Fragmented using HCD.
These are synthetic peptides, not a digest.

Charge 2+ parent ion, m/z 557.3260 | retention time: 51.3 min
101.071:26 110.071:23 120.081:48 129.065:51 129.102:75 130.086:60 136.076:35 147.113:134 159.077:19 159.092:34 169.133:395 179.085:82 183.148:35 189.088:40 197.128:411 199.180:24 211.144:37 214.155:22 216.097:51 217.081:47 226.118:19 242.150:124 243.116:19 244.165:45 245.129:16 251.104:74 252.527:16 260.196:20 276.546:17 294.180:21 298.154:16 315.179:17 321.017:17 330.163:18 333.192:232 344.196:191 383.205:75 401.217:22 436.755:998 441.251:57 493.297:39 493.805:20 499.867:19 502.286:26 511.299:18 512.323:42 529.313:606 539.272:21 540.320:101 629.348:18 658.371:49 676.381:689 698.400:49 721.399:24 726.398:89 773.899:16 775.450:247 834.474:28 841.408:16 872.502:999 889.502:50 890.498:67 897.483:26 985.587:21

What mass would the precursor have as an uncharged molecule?
With 1.00728 as the proton mass, (m/z − 1.00728) × 2 = 1112.637 Da.

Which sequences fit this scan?
GALPVFPVWK, very strong

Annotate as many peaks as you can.
a2 (101.07), immonium F (120.08), b2 (129.07), y1-H2O (129.10), y1-NH3 (130.09), y1 (147.11), immonium W (159.09), internal PV-CO (169.13), internal LP-CO (183.15), internal PV (197.13), internal LP (211.14), a3 (214.16), b3 (242.15), internal FP (245.13), y2-H2O (315.18), y2 (333.19), internal PVF (344.20), internal PVW (383.21), y7 2+ (436.76), internal PVFP (441.25), y8 2+ (493.30), y4-H2O (511.30), y4 (529.31), internal PVFPV (540.32), y5 (676.38), internal PVFPVW (726.40), y6 (775.45), y7 (872.50), y8 (985.59)

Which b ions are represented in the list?
b2 and b3.

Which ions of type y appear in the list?
y1, y2, y4, y5, y6, y7 and y8.